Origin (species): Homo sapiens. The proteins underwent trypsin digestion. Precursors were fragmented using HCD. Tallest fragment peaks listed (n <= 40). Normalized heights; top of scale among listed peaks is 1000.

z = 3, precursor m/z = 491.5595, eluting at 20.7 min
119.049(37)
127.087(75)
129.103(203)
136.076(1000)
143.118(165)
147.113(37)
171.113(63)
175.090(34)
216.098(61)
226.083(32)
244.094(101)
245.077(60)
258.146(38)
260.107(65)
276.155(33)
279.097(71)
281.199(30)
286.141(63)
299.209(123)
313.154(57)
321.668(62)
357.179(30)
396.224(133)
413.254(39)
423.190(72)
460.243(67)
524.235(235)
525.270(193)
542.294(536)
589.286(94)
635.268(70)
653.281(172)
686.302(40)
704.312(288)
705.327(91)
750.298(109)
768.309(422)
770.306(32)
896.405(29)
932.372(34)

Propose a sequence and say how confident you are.
KAVNEYDETM[Oxidation]EK 0.99

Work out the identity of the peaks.
y1-H2O = 129.10 | immonium Y = 136.08 | int AV-CO = 143.12 | y1 = 147.11 | int AV = 171.11 | int NE-CO = 216.10 | int NE-H2O = 226.08 | int NE = 244.09 | int DE = 245.08 | y2-H2O = 258.15 | y2 = 276.16 | int YD = 279.10 | b3-H2O = 281.20 | b3 = 299.21 | b4-NH3 = 396.22 | b4 = 413.25 | y3 = 423.19 | y4-CH4SO = 460.24 | y4 = 524.24 | b5-NH3 = 525.27 | b5 = 542.29 | y5-CH4SO = 589.29 | y5-H2O = 635.27 | y5 = 653.28 | y6-CH4SO = 704.31 | y6-H2O = 750.30 | y6 = 768.31

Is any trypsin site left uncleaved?
No cut occurred after K1, so the count is 1.

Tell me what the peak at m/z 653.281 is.
The ion observed at m/z 653.281 is y5. It represents the last 5 residues (ETMEK), charge 1+.

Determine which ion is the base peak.
m/z 136.076 corresponds to immonium Y, i.e. the immonium ion of tyrosine.

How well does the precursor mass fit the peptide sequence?
m/z (calc) = 491.5573; error = +4.5 ppm.